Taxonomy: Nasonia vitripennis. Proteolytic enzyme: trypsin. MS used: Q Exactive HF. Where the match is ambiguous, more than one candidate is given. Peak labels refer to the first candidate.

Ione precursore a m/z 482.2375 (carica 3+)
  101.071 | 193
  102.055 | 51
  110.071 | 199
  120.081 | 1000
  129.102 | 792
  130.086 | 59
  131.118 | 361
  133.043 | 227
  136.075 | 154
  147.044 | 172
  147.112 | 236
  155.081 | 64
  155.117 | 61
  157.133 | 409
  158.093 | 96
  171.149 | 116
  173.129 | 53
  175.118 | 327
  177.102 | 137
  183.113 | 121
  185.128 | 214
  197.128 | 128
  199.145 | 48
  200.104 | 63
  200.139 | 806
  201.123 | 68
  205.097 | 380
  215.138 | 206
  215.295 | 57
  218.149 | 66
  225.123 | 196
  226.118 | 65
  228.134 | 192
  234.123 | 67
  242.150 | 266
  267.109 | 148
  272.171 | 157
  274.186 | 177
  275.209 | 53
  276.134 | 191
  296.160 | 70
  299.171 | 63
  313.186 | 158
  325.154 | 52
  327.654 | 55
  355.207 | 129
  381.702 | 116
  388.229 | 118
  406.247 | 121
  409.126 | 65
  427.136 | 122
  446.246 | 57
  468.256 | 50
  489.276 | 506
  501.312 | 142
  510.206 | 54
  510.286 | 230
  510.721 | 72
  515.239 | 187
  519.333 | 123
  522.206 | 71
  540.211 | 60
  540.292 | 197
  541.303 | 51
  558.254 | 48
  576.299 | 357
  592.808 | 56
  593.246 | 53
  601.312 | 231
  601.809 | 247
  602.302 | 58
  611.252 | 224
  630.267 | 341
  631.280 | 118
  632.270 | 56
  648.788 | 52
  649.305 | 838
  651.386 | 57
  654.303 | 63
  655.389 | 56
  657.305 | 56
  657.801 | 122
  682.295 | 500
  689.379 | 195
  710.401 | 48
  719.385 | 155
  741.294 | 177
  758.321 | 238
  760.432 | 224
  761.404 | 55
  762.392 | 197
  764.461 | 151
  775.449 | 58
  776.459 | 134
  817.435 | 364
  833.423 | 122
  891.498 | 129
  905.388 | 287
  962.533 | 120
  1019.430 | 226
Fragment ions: 101.071 = immonium Q, 110.071 = immonium H, 120.081 = immonium F, 129.102 = y1-H2O, 130.086 = y1-NH3, 133.043 = immonium C(cam), 147.112 = y1, 200.139 = y2-H2O, 201.123 = y2-NH3, 218.149 = y2, 225.123 = b2-NH3, 242.150 = b2, 296.160 = b3-NH3, 299.171 = int. ALN, 313.186 = b3, 355.207 = y3, 515.239 = y4, 630.267 = y5, 657.305 = y11-H2O++, 657.801 = y11-NH3++, 741.294 = y6-NH3, 758.321 = y6, 905.388 = y7, 1019.430 = y8
Top hit: IQALNFQDC(+57.02)HAK - 99%
Precursor error: -1.5 ppm
Bond coverage: 10 of 11
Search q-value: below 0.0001
Probably mixed in: NIQEAGTDVIMKK [z=3] - 228.134 = b2, 406.247 = y3, 519.333 = y4, 891.498 = y8, 962.533 = y9